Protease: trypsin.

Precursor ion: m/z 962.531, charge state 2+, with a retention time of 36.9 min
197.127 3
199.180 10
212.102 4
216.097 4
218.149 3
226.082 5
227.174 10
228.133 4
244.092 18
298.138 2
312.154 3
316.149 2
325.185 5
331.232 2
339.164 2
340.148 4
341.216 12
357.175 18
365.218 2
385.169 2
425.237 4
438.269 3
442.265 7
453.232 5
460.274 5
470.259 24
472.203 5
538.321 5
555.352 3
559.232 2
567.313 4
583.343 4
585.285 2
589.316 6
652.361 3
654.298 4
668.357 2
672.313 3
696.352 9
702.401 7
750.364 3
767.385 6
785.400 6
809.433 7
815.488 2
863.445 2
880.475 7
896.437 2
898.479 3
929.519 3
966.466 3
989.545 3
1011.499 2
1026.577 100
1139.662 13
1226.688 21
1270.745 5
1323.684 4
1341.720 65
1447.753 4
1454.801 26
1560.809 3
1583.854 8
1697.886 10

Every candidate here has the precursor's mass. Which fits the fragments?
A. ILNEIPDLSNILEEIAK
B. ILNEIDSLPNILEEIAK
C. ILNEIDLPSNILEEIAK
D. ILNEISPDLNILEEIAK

(B)
Per candidate, the matched b and y ions number 15 for A, 20 for B, 16 for C and 15 for D.

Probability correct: 90%
Ion assignments: 199.180 -> a2, 212.102 -> internal-PN, 216.097 -> internal-NE-CO, 218.149 -> y2, 226.082 -> internal-NE-H2O, 227.174 -> b2, 228.133 -> internal-LN, 244.092 -> internal-NE, 298.138 -> internal-IDS-H2O, 316.149 -> internal-IDS, 325.185 -> internal-LPN, 331.232 -> y3, 339.164 -> internal-LNE-H2O, 341.216 -> b3, 357.175 -> internal-LNE, 438.269 -> internal-LPNI, 442.265 -> y4-H2O, 453.232 -> b4-NH3, 460.274 -> y4, 470.259 -> b4, 472.203 -> internal-NEID, 555.352 -> a5, 567.313 -> internal-PNILE, 583.343 -> b5, 589.316 -> y5, 696.352 -> internal-PNILEE, 702.401 -> y6, 767.385 -> b7-H2O, 785.400 -> b7, 815.488 -> y7, 880.475 -> b8-H2O, 898.479 -> b8, 929.519 -> y8, 1026.577 -> y9, 1139.662 -> y10, 1226.688 -> y11, 1341.720 -> y12, 1447.753 -> b13-NH3, 1454.801 -> y13, 1583.854 -> y14, 1697.886 -> y15